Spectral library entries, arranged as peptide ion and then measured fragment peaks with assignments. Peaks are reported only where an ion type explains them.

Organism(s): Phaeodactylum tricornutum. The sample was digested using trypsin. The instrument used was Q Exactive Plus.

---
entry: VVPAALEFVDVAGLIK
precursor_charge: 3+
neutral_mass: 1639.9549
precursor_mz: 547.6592
peak_list:
  120.081: 100  # imm F
  171.149: 90  # a2+
  715.434: 86  # y7+
  240.134: 77  # int(PAA)
  169.097: 52  # int(PA)
  482.260: 48  # int(PAALE)
  501.339: 42  # y5+
  199.143: 32  # b2+
  629.330: 32  # int(PAALEF)
  600.409: 28  # y6+
  343.159: 27  # int(DVAG)
  430.304: 26  # y4+
  260.196: 25  # y2+
  814.501: 25  # y8+
  147.113: 25  # y1+
  353.218: 24  # int(PAAL)
  141.102: 21  # int(PA-CO)
  961.572: 16  # y9+
  187.108: 16  # int(VD-CO)
  129.102: 16  # y1-H2O+
  242.149: 13  # int(AGL)
  215.102: 7  # int(VD)
  341.218: 7  # int(VAGL)
  1090.615: 7  # y10+
  680.393: 6  # b7+
  185.128: 6  # int(AL)
  171.113: 5  # int(VA)
  143.118: 5  # int(VA-CO)
  130.086: 5  # y1-NH3+
  157.134: 4  # int(AL-CO)
  228.135: 4  # int(VAG)
  355.233: 4  # int(AGLI)
  314.171: 4  # int(ALE)
  362.170: 4  # int(FVD)
  551.355: 4  # b6+
  243.134: 3  # int(LE)
ID confidence: almost certain